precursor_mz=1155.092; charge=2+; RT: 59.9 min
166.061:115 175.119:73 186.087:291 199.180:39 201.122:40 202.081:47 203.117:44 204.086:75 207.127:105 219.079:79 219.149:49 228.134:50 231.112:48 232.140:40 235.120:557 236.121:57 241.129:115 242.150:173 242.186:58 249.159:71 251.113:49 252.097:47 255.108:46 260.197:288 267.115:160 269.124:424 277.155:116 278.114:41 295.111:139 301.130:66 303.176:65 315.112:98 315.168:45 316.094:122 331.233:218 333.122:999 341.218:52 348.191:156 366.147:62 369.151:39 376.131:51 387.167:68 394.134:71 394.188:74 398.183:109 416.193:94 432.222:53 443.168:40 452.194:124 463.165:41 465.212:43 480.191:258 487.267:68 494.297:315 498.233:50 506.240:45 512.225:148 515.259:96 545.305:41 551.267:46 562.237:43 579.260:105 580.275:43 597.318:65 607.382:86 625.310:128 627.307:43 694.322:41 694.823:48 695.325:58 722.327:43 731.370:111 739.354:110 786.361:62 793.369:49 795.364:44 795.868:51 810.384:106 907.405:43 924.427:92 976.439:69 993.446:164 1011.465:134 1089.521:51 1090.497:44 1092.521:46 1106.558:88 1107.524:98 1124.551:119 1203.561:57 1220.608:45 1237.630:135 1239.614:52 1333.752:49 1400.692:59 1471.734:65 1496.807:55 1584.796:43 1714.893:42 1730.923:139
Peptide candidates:
- NAM(ox)FVPHYNLNANSIIYALK	low
- NAM(ox)FVPHYNLNANSILYALK	low
I/L variants: identical fragment masses.
Observed mass: 2308.169 Da
Peak annotations, taking the likeliest candidate: b3 at 333.122; b3-CH4SO at 269.124; y4 at 494.297; b2 at 186.087; y2 at 260.197; b4 at 480.191; y3 at 331.233; internal IYA at 348.191; internal PHYN at 512.225; y15 at 1730.923; internal PHYNL at 625.310; a4 at 452.194; b3-NH3 at 316.094; internal PHYNLN at 739.354; internal PHY at 398.183; b5 at 579.260; b3-H2O at 315.112; b5-CH4SO at 515.259; b4-CH4SO at 416.193; y5 at 607.382; b8 at 976.439; b14-H2O^2+ at 786.361; internal AM(ox)F at 366.147; b12^2+ isotope at 695.325; y2-H2O at 242.186; b10 at 1203.561; y13 at 1496.807; b14^2+ isotope at 795.868; y12 at 1333.752; b12^2+ at 694.823; a5 at 551.267; internal NSI at 315.168; b14^2+ at 795.364; b5-NH3 at 562.237; y10-NH3^2+ at 545.305; b4-NH3 at 463.165

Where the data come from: Protein cleavage by trypsin. Precursor fragmentation: HCD.